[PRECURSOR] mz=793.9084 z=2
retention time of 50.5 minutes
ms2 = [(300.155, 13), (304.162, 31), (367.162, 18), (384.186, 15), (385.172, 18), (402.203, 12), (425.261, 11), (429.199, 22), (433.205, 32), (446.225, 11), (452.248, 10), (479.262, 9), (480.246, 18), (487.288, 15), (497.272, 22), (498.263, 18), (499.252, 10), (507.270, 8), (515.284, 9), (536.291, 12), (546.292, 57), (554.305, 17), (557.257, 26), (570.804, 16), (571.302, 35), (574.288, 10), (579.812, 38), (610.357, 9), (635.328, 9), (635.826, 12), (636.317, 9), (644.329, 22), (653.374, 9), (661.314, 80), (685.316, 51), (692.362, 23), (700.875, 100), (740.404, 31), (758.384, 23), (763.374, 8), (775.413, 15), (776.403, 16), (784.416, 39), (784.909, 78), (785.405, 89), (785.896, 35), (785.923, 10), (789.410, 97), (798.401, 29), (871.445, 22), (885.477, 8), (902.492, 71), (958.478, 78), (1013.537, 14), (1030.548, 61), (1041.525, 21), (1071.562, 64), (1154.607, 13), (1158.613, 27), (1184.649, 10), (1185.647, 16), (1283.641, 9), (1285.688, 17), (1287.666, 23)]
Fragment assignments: y2 +ER 304.162, y3 +E 433.205, y4 +L 546.292, y5 +D 661.314, y6 +K 789.410, y7 +I 902.492, y8 +Q 1030.548, y9 +Q 1158.613, y9 2+ 579.812, y10 +E 1287.666, y10 2+ 644.329, y11 2+ +L 700.875, y12 2+ +D 758.384, b3 +ADL 300.155, b4 +E 429.199, b5 +Q 557.257, b6 +Q 685.316, b7 +I 798.401, b9 +KD 1041.525, b10 +L 1154.607, b11 +E 1283.641, y7-NH3 885.477, y8-NH3 1013.537, y8-NH3 2+ 507.270, y9-H2O 2+ 570.804, y9-NH3 2+ 571.302, y10-H2O 2+ 635.328, y10-NH3 2+ 635.826, y11-NH3 2+ 692.362, precursor-H2O 2+ 784.909, internal LEQQ 499.252, precursor-H2O 2+ M+1 785.405
Leading candidate: ADLEQQIKDLEER
P(correct): 99%
Next best: nothing close
Chemical formula: C66H111N19O26
Error: +4.7 ppm
Matched intensity: 65%
Measured neutral mass: 1585.802 Da
Residues whose order the peaks leave open: E12-R13
Probably co-isolated: QTATIISMSVEHLR/2 at m/z 793.42, with y3 425.261, b5 515.284, y4 554.305, y5 653.374, y6 740.404, y7 871.445, y8 958.478, y9 1071.562, y10 1184.649, y11 1285.688

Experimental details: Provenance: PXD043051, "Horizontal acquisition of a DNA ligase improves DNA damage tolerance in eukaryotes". Sampled organism(s): Adineta vaga. Sample details: material: whole animal soluble protein extract. Enzyme used for proteolysis: trypsin. Measured on timsTOF Pro.